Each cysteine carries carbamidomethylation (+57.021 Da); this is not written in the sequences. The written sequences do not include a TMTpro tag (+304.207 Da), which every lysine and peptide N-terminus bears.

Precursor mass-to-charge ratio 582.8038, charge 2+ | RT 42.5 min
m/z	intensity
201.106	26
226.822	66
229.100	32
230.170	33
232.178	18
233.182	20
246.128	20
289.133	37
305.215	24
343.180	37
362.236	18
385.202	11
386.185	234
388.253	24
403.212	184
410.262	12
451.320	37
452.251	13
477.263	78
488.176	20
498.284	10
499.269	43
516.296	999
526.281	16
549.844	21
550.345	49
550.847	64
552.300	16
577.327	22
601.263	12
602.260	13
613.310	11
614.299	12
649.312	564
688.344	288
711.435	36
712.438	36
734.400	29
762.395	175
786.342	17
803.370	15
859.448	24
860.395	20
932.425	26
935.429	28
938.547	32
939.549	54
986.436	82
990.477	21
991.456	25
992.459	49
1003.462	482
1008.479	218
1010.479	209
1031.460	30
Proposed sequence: GDGDIPMR, probability 99%
Bond coverage: 5 of 7 | From protein: Uncharacterized protein (Bd2391, Q6MKJ7) | Organism: Bdellovibrio bacteriovorus | Neutral mass: 1163.593 Da
Ions assigned: 201.106 = int PM-28, 229.100 = int PM, 289.133 = y2-17, 305.215 = cleaved tag, 362.236 = b1, 385.202 = y3-18, 386.185 = y3-17, 403.212 = y3, 477.263 = b2, 498.284 = y4-18, 499.269 = y4-17, 516.296 = y4, 613.310 = y5-18, 614.299 = y5-17, 649.312 = b4, 688.344 = y6, 734.400 = a5, 762.395 = b5, 786.342 = y7-17, 803.370 = y7, 859.448 = b6

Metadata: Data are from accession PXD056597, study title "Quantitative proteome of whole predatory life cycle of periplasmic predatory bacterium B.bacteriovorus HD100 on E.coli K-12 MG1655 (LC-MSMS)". Species: Bdellovibrio bacteriovorus HD100. Experimental condition: strain: HD100 and K-12 MG1655; material: cell pellet; genotype: wild type; medium: Ca/HEPES buffer. Peptides were generated by digestion with trypsin. Which instrument? Orbitrap Fusion Lumos.